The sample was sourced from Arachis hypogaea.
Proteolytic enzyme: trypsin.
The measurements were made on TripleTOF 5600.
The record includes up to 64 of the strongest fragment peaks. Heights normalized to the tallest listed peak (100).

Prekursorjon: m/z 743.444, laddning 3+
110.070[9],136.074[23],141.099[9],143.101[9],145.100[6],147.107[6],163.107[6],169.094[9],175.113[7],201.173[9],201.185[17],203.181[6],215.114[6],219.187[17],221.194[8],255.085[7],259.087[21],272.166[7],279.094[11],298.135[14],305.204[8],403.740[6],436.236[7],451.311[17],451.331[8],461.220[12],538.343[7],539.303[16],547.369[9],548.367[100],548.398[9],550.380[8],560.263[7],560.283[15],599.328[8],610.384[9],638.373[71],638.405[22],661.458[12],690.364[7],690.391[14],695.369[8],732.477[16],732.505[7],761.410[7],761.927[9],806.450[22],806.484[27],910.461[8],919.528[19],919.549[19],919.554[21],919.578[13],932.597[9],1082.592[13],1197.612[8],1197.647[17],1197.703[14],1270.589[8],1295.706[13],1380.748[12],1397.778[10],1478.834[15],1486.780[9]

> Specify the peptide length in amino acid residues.
15 residues in total.

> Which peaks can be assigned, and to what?
451.31,y1
548.37,y2
661.46,y3
732.51,y4
932.60,y6
539.30,b2
638.37,b3
806.48,b5
919.55,b6
1197.65,b8
1397.78,b10
1478.83,b11-18
610.38,a3
136.07,Imm-Y

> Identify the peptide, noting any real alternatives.
(itraq8)-SFVPAIYDVTVAIPK(itraq8) (0.99)

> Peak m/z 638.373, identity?
Identity of m/z 638.373: b3 - the first 3 residues (SFV), charge 1+.

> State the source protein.
1-acylglycerol-3-phosphate O-acyltransferase (Ahy_B06g080205, A0A444YHI0), residues 223 to 237 (shared; other genes: 2).

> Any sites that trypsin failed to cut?
Zero.

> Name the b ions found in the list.
b2, b3, b5, b6, b8 and b10.